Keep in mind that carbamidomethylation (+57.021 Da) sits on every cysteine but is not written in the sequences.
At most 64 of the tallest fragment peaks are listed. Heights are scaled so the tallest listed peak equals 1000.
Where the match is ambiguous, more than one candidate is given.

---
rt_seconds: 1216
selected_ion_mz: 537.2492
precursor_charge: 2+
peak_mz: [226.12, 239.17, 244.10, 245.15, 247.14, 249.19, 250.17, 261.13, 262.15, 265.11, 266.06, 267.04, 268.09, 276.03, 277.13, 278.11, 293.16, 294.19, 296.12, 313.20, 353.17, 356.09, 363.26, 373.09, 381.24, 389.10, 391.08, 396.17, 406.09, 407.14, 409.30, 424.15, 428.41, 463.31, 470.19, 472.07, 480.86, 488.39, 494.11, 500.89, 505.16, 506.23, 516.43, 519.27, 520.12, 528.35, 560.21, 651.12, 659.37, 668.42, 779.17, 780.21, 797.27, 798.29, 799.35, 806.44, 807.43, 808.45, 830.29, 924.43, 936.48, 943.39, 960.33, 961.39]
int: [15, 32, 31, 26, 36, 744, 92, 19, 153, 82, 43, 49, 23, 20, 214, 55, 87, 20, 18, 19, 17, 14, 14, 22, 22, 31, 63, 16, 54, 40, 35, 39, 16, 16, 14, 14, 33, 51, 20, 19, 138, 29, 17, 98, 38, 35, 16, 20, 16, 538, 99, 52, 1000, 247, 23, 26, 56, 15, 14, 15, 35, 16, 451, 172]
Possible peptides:
1) IYEYNESR (0.99)
Modified residues: none
Calculated mass: 1072.4825 Da
Error: +1.2 ppm
Share of listed intensity explained: 72%
Cleavages seen: 6 of 7
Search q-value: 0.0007
Protein: Uncharacterized protein YmzC (ymzC, O31797)
Taxon: Bacillus subtilis
Precursor neutral mass: 1072.484 Da
Residues whose order the peaks leave open: S7-R8
Peak assignments:
y2: 262.15
y3: 391.08
y4: 505.16
y5: 668.42
y6: 797.27
y7: 960.33
b2: 277.13
b3: 406.09
y3-18: 373.09
y5-17: 651.12
y6-18: 779.17
a2: 249.19
precursor-18^2: 528.35
y4 13C: 506.23
y6 13C: 798.29
y7 13C: 961.39

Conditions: Sample from Bacillus subtilis subsp. subtilis NCIB 3610 = ATCC 6051 = DSM 10. Sample conditions: strain: NCIB 3610; material: pellicle biofilm cells; time: 32 h. Digest: trypsin. Ion dissociation was performed by HCD. Fragment tolerance: 0.5 m/z.